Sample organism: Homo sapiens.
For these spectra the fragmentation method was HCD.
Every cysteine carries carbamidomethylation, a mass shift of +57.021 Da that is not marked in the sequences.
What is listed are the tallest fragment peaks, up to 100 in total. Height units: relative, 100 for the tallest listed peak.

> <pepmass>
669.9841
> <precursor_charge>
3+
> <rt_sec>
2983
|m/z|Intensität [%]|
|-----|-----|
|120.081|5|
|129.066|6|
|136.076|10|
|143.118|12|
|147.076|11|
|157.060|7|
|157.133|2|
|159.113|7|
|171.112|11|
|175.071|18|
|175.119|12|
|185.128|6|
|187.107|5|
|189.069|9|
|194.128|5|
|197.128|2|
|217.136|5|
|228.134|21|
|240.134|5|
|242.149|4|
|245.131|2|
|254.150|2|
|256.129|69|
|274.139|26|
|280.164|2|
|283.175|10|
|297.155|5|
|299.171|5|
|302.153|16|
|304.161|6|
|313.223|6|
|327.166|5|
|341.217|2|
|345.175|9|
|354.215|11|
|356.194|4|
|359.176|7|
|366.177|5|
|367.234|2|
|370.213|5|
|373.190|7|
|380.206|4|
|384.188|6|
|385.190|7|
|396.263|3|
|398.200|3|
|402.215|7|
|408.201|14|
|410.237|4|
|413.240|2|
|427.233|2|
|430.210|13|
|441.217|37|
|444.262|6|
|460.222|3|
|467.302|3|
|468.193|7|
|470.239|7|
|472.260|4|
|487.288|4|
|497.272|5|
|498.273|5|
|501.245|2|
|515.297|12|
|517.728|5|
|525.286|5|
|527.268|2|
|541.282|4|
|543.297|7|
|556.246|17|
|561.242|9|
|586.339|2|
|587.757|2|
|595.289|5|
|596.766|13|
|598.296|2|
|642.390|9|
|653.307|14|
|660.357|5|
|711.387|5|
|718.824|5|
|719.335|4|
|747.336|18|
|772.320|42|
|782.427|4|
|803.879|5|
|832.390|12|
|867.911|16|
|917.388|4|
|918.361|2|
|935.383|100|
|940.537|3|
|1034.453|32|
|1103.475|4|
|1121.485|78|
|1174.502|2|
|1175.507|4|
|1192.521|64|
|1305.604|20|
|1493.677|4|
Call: SSVAGLGMLASVYTDDHER
Confidence: 0.99
Mods: none; Formula: C84H134N24O31S; Monoisotopic mass: 2006.9368 Da; Precursor mass error: -3.1 ppm; Explained intensity: 77%; Cleavages seen: 16 of 18; From protein: Chromaffin granule amine transporter (SLC18A1, P54219); Residues: 207-225; Organism: Homo sapiens
Peak assignments:
y1 +R	175.119
y2 +E	304.161
y3 +H	441.217
y4 +D	556.246
y6 +TD	772.320
y7 +Y	935.383
y7²⁺	468.193
y8 +V	1034.453
y8²⁺	517.728
y9 +S	1121.485
y9²⁺	561.242
y10 +A	1192.521
y10²⁺	596.766
y11 +L	1305.604
y11²⁺	653.307
y12²⁺ +M	718.824
y13 +G	1493.677
y13²⁺	747.336
y14²⁺ +L	803.879
y15²⁺ +G	832.390
y16²⁺ +A	867.911
b2 +SS	175.071
b3 +V	274.139
b4 +A	345.175
y7-NH3	918.361
y9-H2O	1103.475
y10-H2O	1174.502
y10-H2O²⁺	587.757
b2-H2O	157.060
b3-H2O	256.129
b4-H2O	327.166
b5-H2O	384.188
b6-H2O	497.272
a2	147.076
internal AG	129.066
internal VA-CO	143.118
internal LA-CO	157.133
internal SV-CO	159.113
internal VA	171.112
internal LA	185.128
internal SV	187.107
internal GM	189.069
internal ML-CO	217.136
internal VAG	228.134
internal AGL	242.149
internal ML	245.131
internal AGLG	299.171
internal LGM	302.153
internal VAGL	341.217
internal GLGM	359.176
internal GMLA	373.190
immonium Y	136.076